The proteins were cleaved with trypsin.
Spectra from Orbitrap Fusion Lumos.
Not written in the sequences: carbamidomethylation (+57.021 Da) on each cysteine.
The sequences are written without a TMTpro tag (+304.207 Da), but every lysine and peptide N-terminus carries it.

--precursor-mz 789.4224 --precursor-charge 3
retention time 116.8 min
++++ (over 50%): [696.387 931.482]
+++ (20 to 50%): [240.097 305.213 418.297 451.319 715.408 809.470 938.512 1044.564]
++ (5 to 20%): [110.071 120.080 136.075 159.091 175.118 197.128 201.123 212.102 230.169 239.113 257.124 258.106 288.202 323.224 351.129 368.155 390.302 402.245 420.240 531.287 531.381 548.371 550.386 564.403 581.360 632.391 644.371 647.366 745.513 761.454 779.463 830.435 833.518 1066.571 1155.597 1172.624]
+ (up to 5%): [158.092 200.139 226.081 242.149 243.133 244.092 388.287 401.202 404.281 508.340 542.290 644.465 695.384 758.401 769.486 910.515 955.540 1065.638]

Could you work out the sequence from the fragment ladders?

The uncharged mass of the precursor at m/z 789.4224 (3+) is 2365.245 Da.

The y ladder begins at 19.018 (water plus a proton) and is read from the C-terminus:
y1 175.118: +156.100 = R
y2 288.202: +113.084 = L/I
y3 402.245: +114.043 = N
y4 531.287: +129.042 = E
y5 644.371: +113.084 = L/I
y6 715.408: +71.037 = A
y7 830.435: +115.027 = D
y8 931.482: +101.047 = T
y9 1044.564: +113.082 = L/I
y10 1172.624: +128.060 = Q
Beyond the last y ion, up to the whole peptide (MH+): 1193.63 = a gap, left open

From the N-terminus, the b series, with one proton (1.007) as its origin:
b1 418.297: +417.290 = L/I with the terminal +304.21
b2 581.360: +163.063 = Y
b3 696.387: +115.027 = D
b4 809.470: +113.083 = L/I
b5 938.512: +129.042 = E
b6 1066.571: +128.059 = Q

Given the precursor mass, the b ion at 1066.571 and the y ion at 1172.624 break bonds that are 128.06 apart: Q

Result: LYDIEQQQITDALENIR, 2365.245 Da (calculated). Caveat: nothing in these steps tells L from I.

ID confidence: 0.99
Labelled peaks: 175.12 [y_1] | 288.20 [y_2] | 402.25 [y_3] | 531.29 [y_4] | 644.37 [y_5] | 715.41 [y_6] | 830.44 [y_7] | 931.48 [y_8] | 1044.56 [y_9] | 1172.62 [y_10] | 418.30 [b_1] | 581.36 [b_2] | 696.39 [b_3] | 809.47 [b_4] | 938.51 [b_5] | 1066.57 [b_6] | 158.09 [y_1-NH3] | 1155.60 [y_10-NH3] | 390.30 [a_1] | 910.52 [a_5] | 226.08 [int EN-H2O] | 240.10 [int EQ-H2O] | 242.15 [int QI] | 243.13 [int IE] | 244.09 [int EN] | 257.12 [int QQ] | 258.11 [int EQ] | 401.20 [int ITDA] | 136.08 [imm. Y] | 305.21 [tag ion]